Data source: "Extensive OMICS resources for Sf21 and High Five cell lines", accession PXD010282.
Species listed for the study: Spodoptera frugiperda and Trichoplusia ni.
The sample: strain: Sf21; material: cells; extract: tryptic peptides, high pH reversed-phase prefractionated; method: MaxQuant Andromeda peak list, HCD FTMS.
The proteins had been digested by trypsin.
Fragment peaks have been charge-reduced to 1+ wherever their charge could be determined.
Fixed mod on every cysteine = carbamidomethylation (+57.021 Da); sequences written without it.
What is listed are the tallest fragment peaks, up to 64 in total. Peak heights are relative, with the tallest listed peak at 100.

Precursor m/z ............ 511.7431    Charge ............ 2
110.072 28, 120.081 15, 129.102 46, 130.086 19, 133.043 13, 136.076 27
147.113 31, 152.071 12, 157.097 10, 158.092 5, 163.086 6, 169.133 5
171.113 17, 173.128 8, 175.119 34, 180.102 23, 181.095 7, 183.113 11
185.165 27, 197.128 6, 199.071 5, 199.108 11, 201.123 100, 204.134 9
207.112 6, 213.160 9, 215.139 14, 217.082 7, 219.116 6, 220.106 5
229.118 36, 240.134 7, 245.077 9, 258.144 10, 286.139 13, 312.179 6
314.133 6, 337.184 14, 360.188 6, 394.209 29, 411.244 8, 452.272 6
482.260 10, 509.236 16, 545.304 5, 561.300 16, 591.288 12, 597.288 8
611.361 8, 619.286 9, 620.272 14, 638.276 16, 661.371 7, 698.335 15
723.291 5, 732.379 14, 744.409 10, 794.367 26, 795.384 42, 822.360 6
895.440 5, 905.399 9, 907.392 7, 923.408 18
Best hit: VEGVEDGW(kyn)K
Confidence: 90%
Mass error: +0.0 ppm; Backbone bonds with an ion: 8 of 8; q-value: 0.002; Measured neutral mass: 1021.472 Da; Residues the ladder does not order: none
Ions assigned: 201.12 a(2), 129.10 y(1)-18, 229.12 b(2), 147.11 y(1), 394.21 y(3), 794.37 y(7), 130.09 y(1)-17, 923.41 y(8), 509.24 y(4), 638.28 y(5), 337.18 y(2), 620.27 y(5)-18, 286.14 b(3), 258.14 a(3), 905.40 y(8)-18